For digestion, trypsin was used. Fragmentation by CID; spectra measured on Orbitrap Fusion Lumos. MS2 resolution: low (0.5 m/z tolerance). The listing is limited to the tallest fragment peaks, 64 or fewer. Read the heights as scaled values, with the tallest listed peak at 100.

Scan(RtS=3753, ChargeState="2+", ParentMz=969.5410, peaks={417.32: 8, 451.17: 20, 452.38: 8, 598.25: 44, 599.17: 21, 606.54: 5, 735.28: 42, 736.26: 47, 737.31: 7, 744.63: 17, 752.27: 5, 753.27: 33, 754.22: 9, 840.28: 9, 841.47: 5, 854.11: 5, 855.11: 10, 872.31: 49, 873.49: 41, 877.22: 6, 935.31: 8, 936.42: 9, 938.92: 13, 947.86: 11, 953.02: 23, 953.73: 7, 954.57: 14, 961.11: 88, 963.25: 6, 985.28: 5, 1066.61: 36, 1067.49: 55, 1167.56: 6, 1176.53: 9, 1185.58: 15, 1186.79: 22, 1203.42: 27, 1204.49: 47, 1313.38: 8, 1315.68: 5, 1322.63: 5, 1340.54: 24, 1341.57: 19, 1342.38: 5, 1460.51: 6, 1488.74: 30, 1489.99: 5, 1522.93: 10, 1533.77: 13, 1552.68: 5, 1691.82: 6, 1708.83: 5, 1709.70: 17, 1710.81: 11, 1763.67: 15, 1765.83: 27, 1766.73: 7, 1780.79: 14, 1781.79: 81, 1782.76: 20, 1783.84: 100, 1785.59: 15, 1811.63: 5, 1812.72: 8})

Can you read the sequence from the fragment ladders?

Precursor m/z 969.5410 at 2+ works out to 1937.067 Da neutral mass.

y series (read from the C-terminus; start 19.018, water plus a proton):
y1 451.17: +432.15 = K(+304.21)
y2 598.25: +147.08 = F
y3 735.28: +137.03 = H
y4 872.31: +137.03 = H
y? 1185.58: +313.27 = a gap that this step does not resolve
From: last y ion; to: whole peptide (MH+); difference: 752.49 = a gap that this step does not resolve

Here is the b series, read from the N-terminus and starting from a proton (1.007):
b? 753.27: +752.26 = a gap that this step does not resolve
b? 840.28: +87.01 = S
b? 1066.61: +226.33 = possibly E + P, or L/I + L/I
b? 1203.42: +136.81 = H
b? 1340.54: +137.12 = H
Last b -> MH+ - H2O (whole peptide): 579.52 = possibly F + K(+304.21), or K(+304.21) + M(+15.99)

What the steps support is [gap 752.26]S[gap 226.33]HHFK(tmtpro); they leave the rest open.

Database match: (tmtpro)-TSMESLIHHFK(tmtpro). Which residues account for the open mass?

752.26: (tmtpro)-TSME, 752.370 by calculation
226.33: LI, 226.168 by calculation
The peptide's calculated mass is 1937.069 Da.

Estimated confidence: firm
Fragment matches: 451.17: y1; 598.25: y2; 735.28: y3; 872.31: y4; 1185.58: y7; 753.27: b4; 840.28: b5; 1066.61: b7; 1203.42: b8; 1340.54: b9; 1167.56: y7-H2O; 935.31: b6-H2O; 1322.63: b9-H2O; 599.17: y2 iso1; 754.22: b4 iso1; 841.47: b5 iso1; 1341.57: b9 iso1